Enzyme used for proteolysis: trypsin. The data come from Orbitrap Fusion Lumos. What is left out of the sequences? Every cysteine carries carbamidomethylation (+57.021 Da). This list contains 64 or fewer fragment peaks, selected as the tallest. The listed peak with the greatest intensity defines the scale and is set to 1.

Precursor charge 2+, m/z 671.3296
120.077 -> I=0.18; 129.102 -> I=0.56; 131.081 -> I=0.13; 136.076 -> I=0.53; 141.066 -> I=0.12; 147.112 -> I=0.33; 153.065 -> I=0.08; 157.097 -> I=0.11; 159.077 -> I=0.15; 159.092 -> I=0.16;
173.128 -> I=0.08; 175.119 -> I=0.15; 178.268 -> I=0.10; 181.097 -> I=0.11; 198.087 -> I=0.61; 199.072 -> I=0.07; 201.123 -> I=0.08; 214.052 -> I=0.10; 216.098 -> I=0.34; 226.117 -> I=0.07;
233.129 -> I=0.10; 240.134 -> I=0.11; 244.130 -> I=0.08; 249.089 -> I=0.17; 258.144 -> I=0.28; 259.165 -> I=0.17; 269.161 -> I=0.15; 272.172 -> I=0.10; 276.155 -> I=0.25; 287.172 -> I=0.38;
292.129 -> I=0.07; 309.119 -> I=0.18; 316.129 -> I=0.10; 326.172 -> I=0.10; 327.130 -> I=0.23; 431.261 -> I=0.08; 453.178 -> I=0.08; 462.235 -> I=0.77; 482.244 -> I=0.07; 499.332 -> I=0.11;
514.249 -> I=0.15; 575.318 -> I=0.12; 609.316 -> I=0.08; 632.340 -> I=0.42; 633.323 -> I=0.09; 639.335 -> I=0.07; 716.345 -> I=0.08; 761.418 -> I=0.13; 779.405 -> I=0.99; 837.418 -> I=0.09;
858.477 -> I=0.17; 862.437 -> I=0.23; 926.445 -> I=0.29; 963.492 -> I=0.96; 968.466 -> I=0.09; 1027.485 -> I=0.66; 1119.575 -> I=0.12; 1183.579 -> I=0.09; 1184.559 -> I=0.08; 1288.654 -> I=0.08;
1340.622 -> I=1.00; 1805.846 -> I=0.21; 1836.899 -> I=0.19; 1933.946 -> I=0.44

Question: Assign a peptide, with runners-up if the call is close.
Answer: ASGVTM(ox)FGIWEK
Certainty: confident

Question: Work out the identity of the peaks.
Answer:
- y6, 779.405
- y8-64, 963.492
- y3, 462.235
- y8, 1027.485
- b3-18, 198.087
- y1-18, 129.102
- y5, 632.340
- b3, 216.098
- y1, 147.112
- y7, 926.445
- y2-18, 258.144
- y2, 276.155
- int TM(ox), 249.089
- immonium W, 159.092
- y8^2, 514.249
- b2, 159.077
- a2, 131.081
- y4, 575.318
- b2-18, 141.066
- y10-64, 1119.575
- int GV, 157.097
- int WE, 316.129
- y10, 1183.579
- int TM(ox)FG, 453.178
- int VT, 201.123
- int VT-28, 173.128
- int SGV, 244.130
- int SGV-18, 226.117
Further peaks fit a co-eluting peptide: ESQLYQPYDNRPEGFPFDRPVK (4+, m/z 671.33): y4 499.332, y7 858.477, y15 1836.899, y16 1933.946